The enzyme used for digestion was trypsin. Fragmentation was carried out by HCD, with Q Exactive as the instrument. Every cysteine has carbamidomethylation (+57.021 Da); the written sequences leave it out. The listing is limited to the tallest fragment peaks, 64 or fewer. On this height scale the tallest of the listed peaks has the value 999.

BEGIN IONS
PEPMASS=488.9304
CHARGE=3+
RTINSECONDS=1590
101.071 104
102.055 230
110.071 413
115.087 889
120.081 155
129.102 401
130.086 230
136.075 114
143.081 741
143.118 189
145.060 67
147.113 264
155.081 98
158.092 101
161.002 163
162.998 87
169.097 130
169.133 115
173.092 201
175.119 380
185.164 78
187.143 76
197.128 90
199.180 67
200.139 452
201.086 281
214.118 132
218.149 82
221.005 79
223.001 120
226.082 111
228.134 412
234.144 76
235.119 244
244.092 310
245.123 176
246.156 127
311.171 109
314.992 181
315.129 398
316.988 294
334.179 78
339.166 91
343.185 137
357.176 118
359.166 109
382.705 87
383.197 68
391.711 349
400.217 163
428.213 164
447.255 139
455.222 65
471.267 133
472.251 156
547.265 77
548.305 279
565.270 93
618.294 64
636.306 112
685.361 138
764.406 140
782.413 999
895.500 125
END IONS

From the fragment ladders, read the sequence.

Neutral precursor mass: 1463.769 Da, from m/z 488.9304 at charge 3+.

y ions read from the C-terminal end; the starting point is water plus a proton (19.018):
y1 147.113: +128.095 = K
y2 218.149: +71.036 = A
y ion 447.255: +229.106 = a mass that would fit Q + T
y ion 548.305: +101.050 = T
y ion 685.361: +137.056 = H
y ion 782.413: +97.052 = P
y ion 895.500: +113.087 = L/I
Delta (MH+ - last y): 569.28 = a gap, not read here

b series from the N-terminal end, starting value H+ (1.007):
b2 143.081: +142.074 = perhaps A + A
b3 214.118: +71.037 = A

Joining the ladders at b 214.118 and y 895.500: 356.17 = a gap, not read here

Together the steps give (142.074 Da)A(356.17 Da)LPHT(229.106 Da)AK, with each open stretch written as its mass. L = Leu or Ile.

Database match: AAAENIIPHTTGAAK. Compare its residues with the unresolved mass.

- AA: calculated 142.074, observed 142.074
- ENI: calculated 356.170, observed 356.17
- TGA: calculated 229.106, observed 229.106
Total: 1463.773 Da calculated, 1463.769 Da from the precursor.

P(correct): 99%
Fragment assignments: 147.113 (y1); 218.149 (y2); 447.255 (y5); 548.305 (y6); 685.361 (y7); 343.185 (y7(2+)); 782.413 (y8); 391.711 (y8(2+)); 895.500 (y9); 143.081 (b2); 214.118 (b3); 129.102 (y1-18); 130.086 (y1-17); 200.139 (y2-18); 334.179 (y7-18(2+)); 764.406 (y8-18); 382.705 (y8-18(2+)); 383.197 (y8-17(2+)); 115.087 (a2); 173.092 (int AE-28); 201.086 (int AE); 226.082 (int EN-18); 228.134 (int NI); 235.119 (int PH); 244.092 (int EN); 315.129 (int AEN); 339.166 (int ENI-18); 357.176 (int ENI); 428.213 (int AENI); 565.270 (int PHTTGA); 102.055 (immonium E); 110.071 (immonium H)